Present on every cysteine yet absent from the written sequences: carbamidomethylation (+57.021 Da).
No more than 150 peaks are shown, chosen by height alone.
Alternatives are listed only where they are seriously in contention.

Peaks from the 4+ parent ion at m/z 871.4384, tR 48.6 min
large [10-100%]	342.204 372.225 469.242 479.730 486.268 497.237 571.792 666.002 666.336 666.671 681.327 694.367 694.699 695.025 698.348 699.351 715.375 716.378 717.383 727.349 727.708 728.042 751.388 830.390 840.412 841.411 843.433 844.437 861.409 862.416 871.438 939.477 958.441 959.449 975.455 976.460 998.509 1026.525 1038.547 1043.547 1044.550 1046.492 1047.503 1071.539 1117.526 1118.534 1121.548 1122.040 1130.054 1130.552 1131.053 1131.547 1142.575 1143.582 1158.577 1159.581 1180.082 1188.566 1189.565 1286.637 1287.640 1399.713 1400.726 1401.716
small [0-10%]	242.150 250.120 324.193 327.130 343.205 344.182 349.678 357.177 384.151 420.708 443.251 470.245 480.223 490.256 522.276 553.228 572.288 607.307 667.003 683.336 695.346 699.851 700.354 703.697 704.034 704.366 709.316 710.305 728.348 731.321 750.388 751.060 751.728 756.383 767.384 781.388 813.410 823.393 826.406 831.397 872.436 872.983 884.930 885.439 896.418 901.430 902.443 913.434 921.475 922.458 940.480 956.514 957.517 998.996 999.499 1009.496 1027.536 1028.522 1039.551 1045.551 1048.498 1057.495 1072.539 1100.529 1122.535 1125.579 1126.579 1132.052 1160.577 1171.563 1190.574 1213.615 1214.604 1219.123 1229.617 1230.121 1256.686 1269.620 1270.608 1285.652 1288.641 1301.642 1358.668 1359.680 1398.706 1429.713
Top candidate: VSPDGNLTEIVVPSGAHGSHVAGIAAANYPDNPQK
Chance of being right: 99%
Mods: none
Elemental formula: C151H236N44O51
Error: +0.5 ppm
Share of listed intensity explained: 44%
Cleavages seen: 17 of 34
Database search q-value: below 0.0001
Measured neutral mass: 3481.724 Da
Assigned peaks: 372.225 y3+, 486.268 y4+, 698.348 y6+, 349.678 y6++, 861.409 y7+, 975.455 y8+, 1046.492 y9+, 1117.526 y10+, 1188.566 y11+, 1301.642 y12+, 1358.668 y13+, 1429.713 y14+, 1009.496 y20++, 1130.054 y23++, 1285.652 y26++, 1400.726 y28++, 683.336 b7+, 913.434 b9+, 1026.525 b10+, 1125.579 b11+, 1219.123 b26++, 469.242 y4-NH3+, 681.327 y6-NH3+, 958.441 y8-NH3+, 756.383 y15-NH3++, 1121.548 y23-NH3++, 553.228 b6-NH3+, 871.438 precursor++++, 242.150 internal AGI, 324.193 internal EIV-H2O, 327.130 internal PDN, 342.204 internal EIV, 344.182 internal LTE, 384.151 internal PDGN, 443.251 internal TEIV, 497.237 internal PDGNL, 343.205 internal EIV isotope, 699.351 y6+ isotope, 700.354 y6+ 2nd isotope, 862.416 y7+ isotope, 959.449 y8-NH3+ isotope, 976.460 y8+ isotope, 1027.536 b10+ isotope, 1047.503 y9+ isotope, 1048.498 y9+ 2nd isotope, 1118.534 y10+ isotope, 1122.040 y23-NH3++ isotope, 1122.535 y23-NH3++ 2nd isotope, 1126.579 b11+ isotope, 1130.552 y23++ isotope, 1131.053 y23++ 2nd isotope, 1131.547 y23++ 3rd isotope, 1189.565 y11+ isotope, 1190.574 y11+ 2nd isotope, 1359.680 y13+ isotope

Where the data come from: The enzyme used for digestion was trypsin. The experiment used HCD for fragmentation.